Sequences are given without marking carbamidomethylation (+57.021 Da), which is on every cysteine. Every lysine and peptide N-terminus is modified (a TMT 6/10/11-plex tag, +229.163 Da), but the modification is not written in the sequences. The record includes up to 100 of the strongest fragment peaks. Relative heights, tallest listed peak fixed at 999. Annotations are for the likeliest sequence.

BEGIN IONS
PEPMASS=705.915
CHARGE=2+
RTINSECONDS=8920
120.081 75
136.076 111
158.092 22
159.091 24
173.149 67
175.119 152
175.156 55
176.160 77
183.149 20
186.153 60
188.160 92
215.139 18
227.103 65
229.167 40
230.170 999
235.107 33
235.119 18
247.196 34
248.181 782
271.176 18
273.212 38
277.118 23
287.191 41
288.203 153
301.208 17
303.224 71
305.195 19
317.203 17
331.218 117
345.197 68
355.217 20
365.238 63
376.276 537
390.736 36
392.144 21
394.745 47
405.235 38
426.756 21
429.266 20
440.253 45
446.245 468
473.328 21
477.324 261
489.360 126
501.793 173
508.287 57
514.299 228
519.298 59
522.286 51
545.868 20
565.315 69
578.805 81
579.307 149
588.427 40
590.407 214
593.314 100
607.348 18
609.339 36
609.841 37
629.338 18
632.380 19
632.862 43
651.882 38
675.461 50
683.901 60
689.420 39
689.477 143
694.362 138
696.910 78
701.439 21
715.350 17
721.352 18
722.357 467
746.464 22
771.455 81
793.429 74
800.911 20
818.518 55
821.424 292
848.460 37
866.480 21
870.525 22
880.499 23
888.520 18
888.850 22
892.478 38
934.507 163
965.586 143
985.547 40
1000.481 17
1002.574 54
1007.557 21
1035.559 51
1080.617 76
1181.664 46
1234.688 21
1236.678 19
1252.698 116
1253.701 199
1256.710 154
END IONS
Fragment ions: y1 (376.276); y2 (477.324); y3 (590.407); y4 (689.477); y5 (818.518); y6 (965.586); y7 (1080.617); b1 (331.218); b2 (446.245); b3 (593.314); b4 (722.357); b5 (821.424); b6 (934.507); b7 (1035.559); a1 (303.224); a3 (565.315); a4 (694.362); a5 (793.429); a7 (1007.557); prec-H2O 2+ (696.910); int(DFE) (392.144); imm. F (120.081); cleaved tag (230.170)
Proposed peptide: TDFEVLTK
Posterior probability: 99%
Runners-up: nothing close
Formula: C59[13C]8H109N11[15N]2O19
Calculated monoisotopic mass: 1409.8172 Da
Backbone bonds with an ion: 7 of 7
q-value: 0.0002
Species: Homo sapiens
Residues the ladder does not order: none

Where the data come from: Species of origin: Homo sapiens. Recorded for this sample: material: lung tissue; clinical group: never-smoker lung adenocarcinoma without EGFR or ALK alteration; extract: tryptic peptides, high-pH reversed-phase fraction, global proteome; fraction: 19. Enzymatic digestion was performed using trypsin. For these measurements the instrument was Q Exactive and fragmentation was done by HCD.